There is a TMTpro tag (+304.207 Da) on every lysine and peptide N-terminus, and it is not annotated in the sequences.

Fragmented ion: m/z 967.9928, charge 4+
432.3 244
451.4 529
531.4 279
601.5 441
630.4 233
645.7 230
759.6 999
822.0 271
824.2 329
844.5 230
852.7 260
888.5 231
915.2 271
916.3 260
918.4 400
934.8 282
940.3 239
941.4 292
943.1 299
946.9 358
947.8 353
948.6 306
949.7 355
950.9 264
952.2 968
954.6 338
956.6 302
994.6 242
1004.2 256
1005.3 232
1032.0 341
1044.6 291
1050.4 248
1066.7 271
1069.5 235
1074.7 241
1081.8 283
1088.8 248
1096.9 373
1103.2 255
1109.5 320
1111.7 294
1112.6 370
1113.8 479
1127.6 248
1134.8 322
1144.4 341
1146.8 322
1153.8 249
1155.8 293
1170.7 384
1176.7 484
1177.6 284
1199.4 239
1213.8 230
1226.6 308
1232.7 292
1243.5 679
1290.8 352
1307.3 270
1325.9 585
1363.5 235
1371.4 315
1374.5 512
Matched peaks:
432.3	y3+ +QER
531.4	y4+ +V
630.4	y5+ +V
888.5	y7+ +EE
1144.4	y10+ +GQA
954.6	y17++
1176.7	y21++
1325.9	y24++ +ANL
918.4	b7+
1290.8	b11+
1032.0	b18++
1363.5	b24++
941.4	y8-H2O+
1069.5	y9-H2O+
1103.2	y20-H2O++
759.6	y6+ or b13++
Proposed peptides:
  ASGATILSTLANLEGEETFEAAMLGQAEEVVQER [probable, 90%]
PTMs: only the fixed ones | Theoretical neutral mass: 3867.9373 Da | Share of listed intensity explained: 27% | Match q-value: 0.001 | From protein: T-complex protein 1 subunit alpha (TCP1, P17987) | Stretches of unproven order: A1-L7, S8-L10, N12-L13, E14-E17, F19-L24, G25-A27, Q32-R34

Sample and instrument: The sample material stems from Homo sapiens. Recorded for this sample: strain: HEK293T; material: cultured cells; extract: AHA-labelled newly synthesized proteins, streptavidin enrichment. Digested with trypsin. Measured on Orbitrap Fusion Lumos (CID). Fragment tolerance: 0.5 m/z.